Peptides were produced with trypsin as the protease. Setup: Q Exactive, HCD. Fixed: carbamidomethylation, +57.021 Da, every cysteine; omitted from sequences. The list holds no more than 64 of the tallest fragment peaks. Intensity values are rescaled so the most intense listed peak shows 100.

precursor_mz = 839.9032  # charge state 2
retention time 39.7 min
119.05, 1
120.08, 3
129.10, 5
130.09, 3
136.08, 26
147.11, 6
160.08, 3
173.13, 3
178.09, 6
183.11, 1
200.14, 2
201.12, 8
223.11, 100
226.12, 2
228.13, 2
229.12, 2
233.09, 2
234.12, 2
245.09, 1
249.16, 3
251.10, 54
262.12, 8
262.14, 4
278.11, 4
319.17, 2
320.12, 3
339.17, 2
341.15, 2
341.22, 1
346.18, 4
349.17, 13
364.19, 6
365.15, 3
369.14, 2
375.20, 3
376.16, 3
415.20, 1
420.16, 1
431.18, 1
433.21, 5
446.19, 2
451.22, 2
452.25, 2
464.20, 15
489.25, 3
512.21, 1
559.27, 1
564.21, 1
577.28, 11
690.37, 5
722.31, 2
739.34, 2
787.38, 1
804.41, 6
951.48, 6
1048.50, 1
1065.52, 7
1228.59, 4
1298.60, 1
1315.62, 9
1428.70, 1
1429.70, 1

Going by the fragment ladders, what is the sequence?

The precursor m/z of 839.9032 at charge 2+ translates to a neutral mass of 1677.792 Da.

From a start of water plus a proton (19.018), the y ions read from the C-terminal end:
y1 147.11: +128.09 = K
y2 262.14: +115.03 = D
y3 349.17: +87.03 = S
y4 464.20: +115.03 = D
y5 577.28: +113.08 = L/I
y6 690.37: +113.09 = L/I
y7 804.41: +114.04 = N
y8 951.48: +147.07 = F
y9 1065.52: +114.04 = N
y10 1228.59: +163.07 = Y
y11 1315.62: +87.03 = S
y12 1428.70: +113.08 = L/I
From the last y ion to the intact peptide (MH+): 250.10 = maybe S + Y; order not shown

b series from the N-terminal end, starting value H+ (1.007):
b2 251.10: +250.09 = maybe S + Y; order not shown
b3 364.19: +113.09 = L/I
b4 451.22: +87.03 = S

What the steps support is [gap 250.09]LSYNFNLLDSDK; they leave the rest open. Mass does not tell L from I, so L stands for either.

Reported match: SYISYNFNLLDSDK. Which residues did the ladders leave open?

- SY: calculated 250.095, observed 250.09
Total: 1677.789 Da calculated, 1677.792 Da from the precursor.

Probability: 99%
Explained peaks: 120.08 imm. F | 129.10 y1-H2O | 130.09 y1-NH3 | 136.08 imm. Y | 147.11 y1 | 173.13 internal IS-CO | 183.11 internal IS-H2O | 200.14 internal NL-CO | 201.12 internal IS | 223.11 a2 | 228.13 internal NL | 229.12 internal LD | 233.09 b2-H2O | 234.12 internal NF-CO | 251.10 b2 | 262.12 internal NF | 262.14 y2 | 278.11 internal YN | 341.22 internal NLL | 346.18 b3-H2O | 349.17 y3 | 364.19 b3 | 365.15 internal SYN | 375.20 internal FNL | 376.16 internal NFN | 431.18 internal LDSD | 433.21 b4-H2O | 446.19 y4-H2O | 451.22 b4 | 464.20 y4 | 489.25 internal NFNL | 512.21 internal SYNF | 559.27 y5-H2O | 577.28 y5 | 690.37 y6 | 787.38 y7-NH3 | 804.41 y7 | 951.48 y8 | 1048.50 y9-NH3 | 1065.52 y9 | 1228.59 y10 | 1298.60 y11-NH3 | 1315.62 y11 | 1428.70 y12 | 1429.70 y12 isotope